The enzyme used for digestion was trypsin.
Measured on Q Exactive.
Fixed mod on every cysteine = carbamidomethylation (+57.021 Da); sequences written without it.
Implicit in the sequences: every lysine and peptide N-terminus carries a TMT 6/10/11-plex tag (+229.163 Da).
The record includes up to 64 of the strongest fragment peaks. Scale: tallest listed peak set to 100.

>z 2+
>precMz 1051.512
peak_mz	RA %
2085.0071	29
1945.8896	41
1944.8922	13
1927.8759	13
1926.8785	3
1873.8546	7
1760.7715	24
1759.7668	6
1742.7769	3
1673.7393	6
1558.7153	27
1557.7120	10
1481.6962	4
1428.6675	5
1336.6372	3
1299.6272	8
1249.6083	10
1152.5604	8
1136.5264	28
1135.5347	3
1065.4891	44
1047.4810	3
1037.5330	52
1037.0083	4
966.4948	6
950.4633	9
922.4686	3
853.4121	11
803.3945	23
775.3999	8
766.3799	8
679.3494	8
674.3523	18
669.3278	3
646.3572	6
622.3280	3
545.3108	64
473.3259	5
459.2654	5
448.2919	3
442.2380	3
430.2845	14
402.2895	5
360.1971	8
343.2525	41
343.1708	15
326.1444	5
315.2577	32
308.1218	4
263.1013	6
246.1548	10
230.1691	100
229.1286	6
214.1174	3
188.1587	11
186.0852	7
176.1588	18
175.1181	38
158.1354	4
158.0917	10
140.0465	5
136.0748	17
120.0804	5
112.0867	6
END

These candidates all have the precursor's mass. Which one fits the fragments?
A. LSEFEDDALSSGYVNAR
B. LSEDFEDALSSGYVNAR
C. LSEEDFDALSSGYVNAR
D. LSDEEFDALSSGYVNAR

Best fit: D

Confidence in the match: 99%
Ion assignments:
| m/z | ion |
|---|---|
| 230.17 | intact tag |
| 545.31 | b3+ |
| 1037.53 | y10+ |
| 1065.49 | b7+ |
| 343.25 | b1+ |
| 175.12 | y1+ |
| 315.26 | a1+ |
| 1136.53 | b8+ |
| 803.39 | b5+ |
| 674.35 | b4+ |
| 136.07 | Y immonium |
| 343.17 | y3-NH3+ |
| 430.28 | b2+ |
| 853.41 | y8+ |
| 1557.71 | y14+ |
| 158.09 | y1-NH3+ |
| 1249.61 | b9+ |
| 246.15 | y2+ |
| 950.46 | b6+ |
| 1299.63 | y12+ |
| 766.38 | y7+ |
| 1152.56 | y11+ |
| 679.35 | y6+ |
| 360.20 | y3+ |
| 775.40 | a5+ |
| 186.09 | int(NA) |
| 112.09 | R-NH3 immonium |
| 966.49 | y9+ |
| 263.10 | int(FD) |
| 646.36 | a4+ |
| 229.13 | y2-NH3+ |
| 1759.77 | y16+ |
| 120.08 | F immonium |
| 402.29 | a2+ |
| 1428.67 | y13+ |
| 459.27 | y4+ |
| 308.12 | int(SGY) |
| 922.47 | a6+ |
| 214.12 | int(VN) |
| 622.33 | y5+ |
| 1047.48 | b7-H2O+ |
| 1135.53 | y11-NH3+ |
| 442.24 | y4-NH3+ |
| 1336.64 | b10+ |